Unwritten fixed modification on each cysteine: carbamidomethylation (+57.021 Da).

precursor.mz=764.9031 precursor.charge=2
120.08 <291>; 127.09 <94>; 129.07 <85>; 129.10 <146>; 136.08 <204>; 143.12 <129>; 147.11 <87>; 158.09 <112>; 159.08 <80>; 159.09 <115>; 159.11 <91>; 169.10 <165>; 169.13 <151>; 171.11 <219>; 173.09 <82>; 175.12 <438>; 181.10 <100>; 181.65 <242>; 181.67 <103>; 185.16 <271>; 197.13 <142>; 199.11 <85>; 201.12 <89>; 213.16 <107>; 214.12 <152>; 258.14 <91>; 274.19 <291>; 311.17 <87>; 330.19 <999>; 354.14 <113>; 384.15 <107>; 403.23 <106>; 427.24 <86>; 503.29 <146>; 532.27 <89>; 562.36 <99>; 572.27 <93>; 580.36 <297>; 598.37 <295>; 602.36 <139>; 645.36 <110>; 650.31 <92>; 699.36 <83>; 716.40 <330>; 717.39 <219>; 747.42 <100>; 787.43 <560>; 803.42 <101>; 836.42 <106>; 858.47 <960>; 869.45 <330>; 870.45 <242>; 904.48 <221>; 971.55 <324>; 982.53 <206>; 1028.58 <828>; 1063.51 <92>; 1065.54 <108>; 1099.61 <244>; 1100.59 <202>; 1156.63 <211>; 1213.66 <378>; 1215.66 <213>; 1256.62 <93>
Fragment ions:
y8: 858.47
y10: 1028.58
y7: 787.43
y1: 175.12
y13: 1213.66
y6: 716.40
y9: 971.55
y2: 274.19
y11: 1099.61
internal GL: 171.11
y12: 1156.63
b2-H2O: 169.10
internal AAA: 214.12
internal GL-CO: 143.12
y1-NH3: 158.09
y5: 645.36
y3: 403.23
a2: 159.11
internal GA: 129.07
y6-NH3: 699.36
Suggested sequence: VSEGGAGLAAALEEVR (99%)
Modified residues: none
Precursor error: +1.5 ppm
Matched intensity: 44%
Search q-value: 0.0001
Protein's organism: Mycobacterium tuberculosis
Neutral mass: 1527.792 Da

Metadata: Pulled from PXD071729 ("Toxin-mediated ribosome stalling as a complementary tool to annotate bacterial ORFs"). The sample under study is from Mycobacterium tuberculosis H37Rv. The study uses induction of the ribosome-stalling toxin VapC4 in Mycobacterium tuberculosis to find newly synthesized proteins and help annotate open reading frames. A vapC4 expression plasmid was induced (or not) with anhydrotetracycline in a parental strain and a vapBC4 deletion strain, and nascent proteins were labelled and enriched. Protease used: trypsin. The peptides were measured on Orbitrap Eclipse.